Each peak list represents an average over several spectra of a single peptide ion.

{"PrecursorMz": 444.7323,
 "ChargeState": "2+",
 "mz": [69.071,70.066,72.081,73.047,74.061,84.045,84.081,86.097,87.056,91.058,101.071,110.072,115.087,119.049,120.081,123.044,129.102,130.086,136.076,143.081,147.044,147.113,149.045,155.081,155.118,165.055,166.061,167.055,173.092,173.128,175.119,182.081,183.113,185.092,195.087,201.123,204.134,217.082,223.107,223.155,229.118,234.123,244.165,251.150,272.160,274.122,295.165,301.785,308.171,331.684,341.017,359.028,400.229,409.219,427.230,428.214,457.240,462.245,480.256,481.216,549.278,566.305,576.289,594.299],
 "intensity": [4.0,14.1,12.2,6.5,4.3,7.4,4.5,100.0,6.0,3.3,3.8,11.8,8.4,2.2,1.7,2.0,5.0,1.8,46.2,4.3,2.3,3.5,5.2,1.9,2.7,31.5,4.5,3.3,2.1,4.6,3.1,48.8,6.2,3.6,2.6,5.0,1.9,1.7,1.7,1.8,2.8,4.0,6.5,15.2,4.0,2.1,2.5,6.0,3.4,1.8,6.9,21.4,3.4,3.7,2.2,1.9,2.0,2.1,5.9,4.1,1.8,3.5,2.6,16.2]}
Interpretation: IHGTANIY, 0.99
PTMs: none
Chemical formula: C40H61N11O12
Theoretical neutral mass: 887.4501 Da
Matched intensity: 55%
Bonds covered: 6 of 7
Protein match: Uncharacterized protein YahO (yahO, P75694)
Position in protein: 81-88
Protein's organism: Escherichia coli
Residues whose order the peaks leave open: I1-H2
Assigned peaks:
imm T	74.061
imm L/I	86.097
imm N	87.056
imm H	110.072
imm Y	136.076
int TA-H2O	155.081
int TA	173.092
y1	182.081
int HG	195.087
a2	223.155
b2	251.150
y2	295.165
b3	308.171
b4	409.219
b5-H2O	462.245
b5	480.256
a6	566.305
b6-H2O	576.289
b6	594.299

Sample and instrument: The sample was obtained from Escherichia coli. Spectra were acquired by HCD fragmentation.